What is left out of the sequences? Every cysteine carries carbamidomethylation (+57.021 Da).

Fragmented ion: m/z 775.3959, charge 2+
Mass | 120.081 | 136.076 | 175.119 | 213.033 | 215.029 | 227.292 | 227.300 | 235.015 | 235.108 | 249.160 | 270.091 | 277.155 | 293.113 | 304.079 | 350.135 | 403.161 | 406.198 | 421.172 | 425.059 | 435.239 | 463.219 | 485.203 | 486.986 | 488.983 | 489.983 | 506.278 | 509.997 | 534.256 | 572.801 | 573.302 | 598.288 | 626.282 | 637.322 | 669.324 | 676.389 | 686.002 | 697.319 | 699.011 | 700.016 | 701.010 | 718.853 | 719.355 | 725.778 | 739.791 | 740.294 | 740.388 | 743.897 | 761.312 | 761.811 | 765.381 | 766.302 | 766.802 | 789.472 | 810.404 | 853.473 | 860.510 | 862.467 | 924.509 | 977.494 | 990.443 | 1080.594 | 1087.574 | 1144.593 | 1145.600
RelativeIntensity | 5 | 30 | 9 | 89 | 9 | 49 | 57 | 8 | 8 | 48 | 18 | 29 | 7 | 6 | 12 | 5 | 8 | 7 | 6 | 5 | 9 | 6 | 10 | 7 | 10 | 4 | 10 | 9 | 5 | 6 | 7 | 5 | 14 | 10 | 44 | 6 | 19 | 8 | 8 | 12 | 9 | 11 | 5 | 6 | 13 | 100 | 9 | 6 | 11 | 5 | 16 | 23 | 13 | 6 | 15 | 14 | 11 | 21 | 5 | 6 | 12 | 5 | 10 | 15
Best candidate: IYEGYALPHAIM(+15.99)R 99%
Calculated mass: 1548.7759 Da | Precursor mass error: +0.9 ppm | Matched intensity: 50% | Bond coverage: 10 of 12 | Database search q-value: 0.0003 | Neutral mass: 1548.777 Da | Peptide ends: one end was not made by the enzyme
Peak annotations: 175.119 [y1], 435.239 [y3], 506.278 [y4], 740.388 [y6], 853.473 [y7], 924.509 [y8], 1087.574 [y9], 1144.593 [y10], 572.801 [y10^2], 637.322 [y11^2], 718.853 [y12^2], 277.155 [b2], 406.198 [b3], 463.219 [b4], 626.282 [b5], 697.319 [b6], 810.404 [b7], 676.389 [y6-64], 789.472 [y7-64], 860.510 [y8-64], 1080.594 [y10-64], 249.160 [a2], 598.288 [a5], 669.324 [a6], 350.135 [internal YEG], 421.172 [internal EGYA], 136.076 [Imm-Y], 573.302 [y10^2 iso1], 719.355 [y12^2 iso1]

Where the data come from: Sample origin: Homo sapiens. Peptides were generated by digestion with trypsin. Peptides were fragmented with HCD and the spectra were recorded on Orbitrap Exploris 480.